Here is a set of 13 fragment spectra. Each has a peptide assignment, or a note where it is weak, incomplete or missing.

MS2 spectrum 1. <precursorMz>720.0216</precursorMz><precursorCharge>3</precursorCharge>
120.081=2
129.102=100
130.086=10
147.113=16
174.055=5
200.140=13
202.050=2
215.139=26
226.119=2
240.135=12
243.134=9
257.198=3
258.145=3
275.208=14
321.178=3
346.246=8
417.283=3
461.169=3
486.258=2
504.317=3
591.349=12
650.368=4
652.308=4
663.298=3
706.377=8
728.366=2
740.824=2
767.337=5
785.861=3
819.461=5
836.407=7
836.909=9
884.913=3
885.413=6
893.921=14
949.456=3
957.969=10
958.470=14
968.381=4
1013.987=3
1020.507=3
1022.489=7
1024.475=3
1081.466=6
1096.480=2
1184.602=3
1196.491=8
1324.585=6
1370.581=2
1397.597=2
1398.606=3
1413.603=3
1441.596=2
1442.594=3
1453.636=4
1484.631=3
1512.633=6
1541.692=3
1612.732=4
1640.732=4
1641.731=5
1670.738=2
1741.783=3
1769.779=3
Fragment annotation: no ion series assigned
Possible identities: no peptide assigned
Precursor neutral mass: 2157.043 Da

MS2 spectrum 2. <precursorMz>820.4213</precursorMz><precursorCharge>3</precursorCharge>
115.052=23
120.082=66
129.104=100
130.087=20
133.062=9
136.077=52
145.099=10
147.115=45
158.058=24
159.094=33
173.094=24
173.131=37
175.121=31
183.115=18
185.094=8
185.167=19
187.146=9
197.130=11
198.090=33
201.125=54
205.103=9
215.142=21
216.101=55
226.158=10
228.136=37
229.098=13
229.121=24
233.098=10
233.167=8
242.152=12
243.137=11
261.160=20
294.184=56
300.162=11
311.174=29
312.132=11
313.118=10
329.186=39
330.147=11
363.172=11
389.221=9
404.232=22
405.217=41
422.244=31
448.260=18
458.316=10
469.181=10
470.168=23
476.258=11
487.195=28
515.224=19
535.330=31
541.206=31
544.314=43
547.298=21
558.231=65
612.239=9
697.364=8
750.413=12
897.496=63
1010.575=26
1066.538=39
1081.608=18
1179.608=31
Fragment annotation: no ion series assigned
Possible identities: unknown
Precursor neutral mass: 2458.242 Da

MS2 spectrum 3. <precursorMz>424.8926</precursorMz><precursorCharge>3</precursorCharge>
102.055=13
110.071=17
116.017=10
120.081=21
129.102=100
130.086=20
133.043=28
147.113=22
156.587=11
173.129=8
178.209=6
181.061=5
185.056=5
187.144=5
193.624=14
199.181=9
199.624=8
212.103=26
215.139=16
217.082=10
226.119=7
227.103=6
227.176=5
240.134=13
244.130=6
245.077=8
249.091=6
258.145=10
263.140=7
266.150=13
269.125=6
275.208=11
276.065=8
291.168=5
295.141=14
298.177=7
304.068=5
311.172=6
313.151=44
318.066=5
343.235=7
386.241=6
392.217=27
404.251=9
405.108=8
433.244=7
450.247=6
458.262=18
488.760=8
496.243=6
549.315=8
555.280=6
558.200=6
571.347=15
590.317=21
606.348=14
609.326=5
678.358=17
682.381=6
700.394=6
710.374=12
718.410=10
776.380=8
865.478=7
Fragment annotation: no ion series assigned
Possible identities: no peptide assigned
Precursor neutral mass: 1271.656 Da

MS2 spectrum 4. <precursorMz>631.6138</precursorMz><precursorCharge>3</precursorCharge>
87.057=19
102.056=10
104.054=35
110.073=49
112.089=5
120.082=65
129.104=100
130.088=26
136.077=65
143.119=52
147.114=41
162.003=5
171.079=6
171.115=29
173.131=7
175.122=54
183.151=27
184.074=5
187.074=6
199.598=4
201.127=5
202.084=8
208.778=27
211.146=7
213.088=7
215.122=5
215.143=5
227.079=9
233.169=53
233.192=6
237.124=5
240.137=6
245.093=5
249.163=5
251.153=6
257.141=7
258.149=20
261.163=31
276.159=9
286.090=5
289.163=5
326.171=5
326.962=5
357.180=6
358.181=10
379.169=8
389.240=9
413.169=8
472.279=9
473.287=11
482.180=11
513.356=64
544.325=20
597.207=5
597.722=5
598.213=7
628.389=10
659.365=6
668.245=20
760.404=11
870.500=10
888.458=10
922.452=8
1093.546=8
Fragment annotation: no ion series assigned
Possible identities: unassigned
Precursor neutral mass: 1891.820 Da

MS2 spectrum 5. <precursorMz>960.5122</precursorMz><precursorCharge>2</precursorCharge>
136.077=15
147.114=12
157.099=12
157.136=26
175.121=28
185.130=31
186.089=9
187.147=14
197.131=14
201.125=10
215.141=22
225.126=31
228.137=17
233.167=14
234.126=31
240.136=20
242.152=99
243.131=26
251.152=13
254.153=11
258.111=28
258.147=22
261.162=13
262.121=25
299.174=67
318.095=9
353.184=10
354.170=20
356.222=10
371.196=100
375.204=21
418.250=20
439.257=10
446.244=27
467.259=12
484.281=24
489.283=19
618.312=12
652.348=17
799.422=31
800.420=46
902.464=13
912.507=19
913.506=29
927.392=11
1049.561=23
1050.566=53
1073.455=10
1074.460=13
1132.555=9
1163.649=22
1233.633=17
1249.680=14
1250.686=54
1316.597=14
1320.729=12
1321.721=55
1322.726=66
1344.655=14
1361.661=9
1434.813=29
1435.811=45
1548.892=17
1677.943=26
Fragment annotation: no ion series assigned
Possible identities: no peptide assigned
Precursor neutral mass: 1919.010 Da

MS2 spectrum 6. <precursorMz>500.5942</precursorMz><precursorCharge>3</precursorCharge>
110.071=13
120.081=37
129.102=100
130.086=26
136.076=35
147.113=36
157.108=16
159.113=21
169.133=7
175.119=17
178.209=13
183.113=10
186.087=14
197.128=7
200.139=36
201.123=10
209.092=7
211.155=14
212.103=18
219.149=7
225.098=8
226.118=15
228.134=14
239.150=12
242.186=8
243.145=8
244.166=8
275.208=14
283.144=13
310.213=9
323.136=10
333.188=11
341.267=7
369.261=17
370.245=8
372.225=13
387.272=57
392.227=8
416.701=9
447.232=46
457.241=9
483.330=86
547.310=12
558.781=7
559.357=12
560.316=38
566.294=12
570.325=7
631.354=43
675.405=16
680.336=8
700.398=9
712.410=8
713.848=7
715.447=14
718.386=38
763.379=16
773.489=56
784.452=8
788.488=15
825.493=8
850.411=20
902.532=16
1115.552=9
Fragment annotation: no ion series assigned
Possible identities: unidentified
Precursor neutral mass: 1498.761 Da

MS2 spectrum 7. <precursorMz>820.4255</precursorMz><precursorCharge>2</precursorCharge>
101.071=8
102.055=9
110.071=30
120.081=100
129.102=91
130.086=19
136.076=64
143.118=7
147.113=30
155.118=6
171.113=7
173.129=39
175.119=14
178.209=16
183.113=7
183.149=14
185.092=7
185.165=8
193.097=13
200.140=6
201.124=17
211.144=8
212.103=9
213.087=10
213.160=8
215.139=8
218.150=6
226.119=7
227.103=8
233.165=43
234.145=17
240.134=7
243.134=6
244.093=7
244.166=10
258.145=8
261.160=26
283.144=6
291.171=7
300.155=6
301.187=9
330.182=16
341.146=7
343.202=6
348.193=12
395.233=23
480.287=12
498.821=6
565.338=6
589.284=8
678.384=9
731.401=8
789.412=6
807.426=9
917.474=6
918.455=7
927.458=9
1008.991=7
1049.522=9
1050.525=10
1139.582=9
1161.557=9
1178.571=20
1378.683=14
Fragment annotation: no ion series assigned
Possible identities: unknown
Precursor neutral mass: 1638.836 Da

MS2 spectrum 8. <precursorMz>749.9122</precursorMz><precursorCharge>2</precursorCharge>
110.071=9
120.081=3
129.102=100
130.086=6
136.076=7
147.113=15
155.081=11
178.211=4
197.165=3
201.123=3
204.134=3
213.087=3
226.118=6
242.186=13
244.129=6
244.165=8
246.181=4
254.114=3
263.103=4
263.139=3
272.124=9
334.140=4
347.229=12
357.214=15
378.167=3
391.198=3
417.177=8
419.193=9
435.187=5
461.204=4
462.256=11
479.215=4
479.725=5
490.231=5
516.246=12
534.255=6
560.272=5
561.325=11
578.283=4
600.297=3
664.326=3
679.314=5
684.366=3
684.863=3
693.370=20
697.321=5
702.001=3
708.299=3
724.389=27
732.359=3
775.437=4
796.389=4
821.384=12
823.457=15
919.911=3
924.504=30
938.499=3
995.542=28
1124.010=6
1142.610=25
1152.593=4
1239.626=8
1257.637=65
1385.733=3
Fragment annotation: no ion series assigned
Possible identities: no peptide assigned
Precursor neutral mass: 1497.810 Da

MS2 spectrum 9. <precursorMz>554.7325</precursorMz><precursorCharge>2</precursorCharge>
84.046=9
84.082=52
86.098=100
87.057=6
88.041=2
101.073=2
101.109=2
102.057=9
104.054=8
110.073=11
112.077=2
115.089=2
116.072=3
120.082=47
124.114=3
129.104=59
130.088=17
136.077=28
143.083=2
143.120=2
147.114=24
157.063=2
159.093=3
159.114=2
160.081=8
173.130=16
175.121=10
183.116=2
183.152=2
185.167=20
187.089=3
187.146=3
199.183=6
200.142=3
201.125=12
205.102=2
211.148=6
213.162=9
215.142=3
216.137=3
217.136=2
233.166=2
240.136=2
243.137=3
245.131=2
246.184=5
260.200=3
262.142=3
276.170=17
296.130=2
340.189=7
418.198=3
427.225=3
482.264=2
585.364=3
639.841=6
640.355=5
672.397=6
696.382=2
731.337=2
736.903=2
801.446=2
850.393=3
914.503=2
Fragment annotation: 86.098 (L/I immonium), 129.104 (y1-H2O), 84.082 (K-NH3 immonium), 120.082 (F immonium), 136.077 (Y immonium), 147.114 (y1), 130.088 (y1-NH3), 276.170 (b2), 216.137 (y2-H2O), 101.109 (a1)
Possible identities:
  KFY(+79.97)IY(+79.97)SK, toss-up
  KFY(+79.97)IYS(+79.97)K, long shot
  KFYIY(+79.97)S(+79.97)K, long shot
Precursor neutral mass: 1107.450 Da

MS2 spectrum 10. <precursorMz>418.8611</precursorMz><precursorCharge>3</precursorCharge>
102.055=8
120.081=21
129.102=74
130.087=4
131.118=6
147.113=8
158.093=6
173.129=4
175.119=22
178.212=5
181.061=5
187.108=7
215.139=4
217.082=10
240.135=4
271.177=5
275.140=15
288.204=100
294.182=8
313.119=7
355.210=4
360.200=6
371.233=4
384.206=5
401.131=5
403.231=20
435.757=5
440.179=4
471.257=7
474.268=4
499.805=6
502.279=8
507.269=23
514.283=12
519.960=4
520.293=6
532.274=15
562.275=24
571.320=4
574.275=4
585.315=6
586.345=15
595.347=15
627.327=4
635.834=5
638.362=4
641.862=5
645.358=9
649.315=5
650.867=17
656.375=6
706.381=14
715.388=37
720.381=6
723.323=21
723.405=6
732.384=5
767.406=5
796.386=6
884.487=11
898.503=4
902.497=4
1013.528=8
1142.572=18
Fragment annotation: 288.204 (y2), 715.388 (y6-H3PO4), 175.119 (y1), 403.231 (y3), 102.055 (E immonium), 471.257 (y8-H3PO4^2), 796.386 (y6-NH3), 158.093 (y1-NH3), 271.177 (y2-NH3)
Possible identities:
  TNPEKT(+79.97)TN(+0.98)LR, likely
  TNPEKTT(+79.97)N(+0.98)LR, long shot
  TN(+0.98)PEKT(+79.97)TNLR, long shot
Precursor neutral mass: 1253.561 Da

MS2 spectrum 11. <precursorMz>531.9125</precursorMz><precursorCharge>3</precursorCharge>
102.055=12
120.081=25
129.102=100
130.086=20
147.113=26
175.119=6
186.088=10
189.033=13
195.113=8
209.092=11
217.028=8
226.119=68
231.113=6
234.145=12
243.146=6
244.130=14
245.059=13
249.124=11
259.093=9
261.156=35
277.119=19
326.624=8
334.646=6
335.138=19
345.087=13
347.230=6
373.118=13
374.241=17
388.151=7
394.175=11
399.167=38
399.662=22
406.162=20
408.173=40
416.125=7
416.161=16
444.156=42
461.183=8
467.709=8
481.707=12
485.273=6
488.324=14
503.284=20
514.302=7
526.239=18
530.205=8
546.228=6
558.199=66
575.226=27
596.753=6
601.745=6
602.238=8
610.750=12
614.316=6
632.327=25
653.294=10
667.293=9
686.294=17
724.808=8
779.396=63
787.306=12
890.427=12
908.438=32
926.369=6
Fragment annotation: no ion series assigned
Possible identities: none found
Precursor neutral mass: 1592.716 Da

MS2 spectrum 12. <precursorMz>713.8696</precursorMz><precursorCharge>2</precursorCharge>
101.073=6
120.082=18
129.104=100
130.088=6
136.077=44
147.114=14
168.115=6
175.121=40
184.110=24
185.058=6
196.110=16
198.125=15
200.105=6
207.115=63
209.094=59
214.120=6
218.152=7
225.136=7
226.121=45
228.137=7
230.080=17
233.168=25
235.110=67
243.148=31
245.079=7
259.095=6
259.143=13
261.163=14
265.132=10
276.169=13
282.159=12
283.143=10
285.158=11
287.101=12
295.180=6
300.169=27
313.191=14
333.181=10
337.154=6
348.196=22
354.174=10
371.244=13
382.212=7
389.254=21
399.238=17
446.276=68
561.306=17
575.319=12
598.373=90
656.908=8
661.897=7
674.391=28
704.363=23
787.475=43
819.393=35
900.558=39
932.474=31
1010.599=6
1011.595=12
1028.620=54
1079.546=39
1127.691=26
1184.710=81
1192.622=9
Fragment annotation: no ion series assigned
Possible identities: not identified
Precursor neutral mass: 1425.725 Da

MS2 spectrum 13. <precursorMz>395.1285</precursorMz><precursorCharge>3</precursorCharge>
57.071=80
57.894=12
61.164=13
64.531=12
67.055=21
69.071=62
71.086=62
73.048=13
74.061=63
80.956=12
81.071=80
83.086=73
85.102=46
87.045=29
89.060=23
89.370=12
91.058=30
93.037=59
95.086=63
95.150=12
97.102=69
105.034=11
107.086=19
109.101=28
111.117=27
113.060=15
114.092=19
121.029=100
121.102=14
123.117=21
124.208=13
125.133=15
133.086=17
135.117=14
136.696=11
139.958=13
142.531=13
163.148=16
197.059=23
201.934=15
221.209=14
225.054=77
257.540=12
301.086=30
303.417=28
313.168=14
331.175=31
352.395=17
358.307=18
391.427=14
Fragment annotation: no ion series assigned
Possible identities: unidentified
Precursor neutral mass: 1182.364 Da

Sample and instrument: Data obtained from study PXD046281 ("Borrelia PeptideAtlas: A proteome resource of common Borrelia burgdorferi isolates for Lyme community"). The sample was taken from Borreliella burgdorferi. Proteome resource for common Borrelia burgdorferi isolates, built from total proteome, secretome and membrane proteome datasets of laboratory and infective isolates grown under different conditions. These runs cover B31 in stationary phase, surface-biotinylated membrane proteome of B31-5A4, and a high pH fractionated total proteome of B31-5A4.